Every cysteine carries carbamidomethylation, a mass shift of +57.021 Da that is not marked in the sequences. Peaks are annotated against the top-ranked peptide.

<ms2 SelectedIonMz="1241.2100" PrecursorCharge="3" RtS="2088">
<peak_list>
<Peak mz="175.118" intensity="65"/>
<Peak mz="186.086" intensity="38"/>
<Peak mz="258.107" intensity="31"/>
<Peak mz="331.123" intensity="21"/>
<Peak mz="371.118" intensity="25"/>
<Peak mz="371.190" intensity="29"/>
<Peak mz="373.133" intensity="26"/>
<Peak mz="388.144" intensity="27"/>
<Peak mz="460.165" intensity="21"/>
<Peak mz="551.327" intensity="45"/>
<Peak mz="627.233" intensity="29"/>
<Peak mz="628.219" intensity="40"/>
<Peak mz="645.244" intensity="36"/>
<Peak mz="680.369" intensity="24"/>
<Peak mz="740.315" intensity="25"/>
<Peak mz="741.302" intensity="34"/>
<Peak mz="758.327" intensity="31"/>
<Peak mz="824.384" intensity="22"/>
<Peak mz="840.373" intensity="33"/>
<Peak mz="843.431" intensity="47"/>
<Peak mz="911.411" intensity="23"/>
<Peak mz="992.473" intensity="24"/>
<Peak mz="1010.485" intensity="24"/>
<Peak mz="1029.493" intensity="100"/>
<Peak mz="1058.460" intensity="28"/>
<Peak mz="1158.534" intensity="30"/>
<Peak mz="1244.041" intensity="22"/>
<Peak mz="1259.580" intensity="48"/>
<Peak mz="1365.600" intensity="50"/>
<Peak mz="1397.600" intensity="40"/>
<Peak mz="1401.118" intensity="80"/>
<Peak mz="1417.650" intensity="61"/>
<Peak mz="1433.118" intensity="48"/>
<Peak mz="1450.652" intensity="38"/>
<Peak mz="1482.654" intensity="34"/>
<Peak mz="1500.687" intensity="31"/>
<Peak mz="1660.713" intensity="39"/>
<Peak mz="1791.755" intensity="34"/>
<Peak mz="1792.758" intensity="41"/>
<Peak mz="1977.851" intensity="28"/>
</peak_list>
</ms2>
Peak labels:
- y1, 175.118
- b2, 186.086
- internal-QE, 258.107
- internal-SDQ, 331.123
- b4-17, 371.118
- internal-QEL, 371.190
- internal-DQE, 373.133
- b4, 388.144
- internal-SDQE, 460.165
- y4, 551.327
- b6-18, 627.233
- b6-17, 628.219
- b6, 645.244
- y5, 680.369
- b7-18, 740.315
- b7-17, 741.302
- b7, 758.327
- b8-17, 840.373
- y6, 843.431
- b9-17, 911.411
- y8, 1029.493
- y9, 1158.534
- y10, 1259.580
- y25-64^2+, 1365.600
- y25^2+, 1397.600
- y26-64^2+, 1401.118
- y12, 1417.650
- y26^2+, 1433.118
- y27-64^2+, 1450.652
- y27^2+, 1482.654
- y15-64, 1791.755
- y15-64 isotope, 1792.758
- y17-64, 1977.851
Shortlist: {"ANSDQELVAGSVAATEHSVM(ox)CMGTTEGEYETFKR": "possible", "ANSDQELVAGSVAATEHSVMCM(ox)GTTEGEYETFKR": "unlikely"}
Same sequence; the site is what is uncertain.

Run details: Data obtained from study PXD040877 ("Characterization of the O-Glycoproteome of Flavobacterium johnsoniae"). Species: Flavobacterium johnsoniae UW101. Experimental condition: strain: UW101; material: soluble fraction; extract: SDS-PAGE gel bands, trypsin digest. The protease here was trypsin. For these measurements the instrument was Orbitrap Fusion Lumos.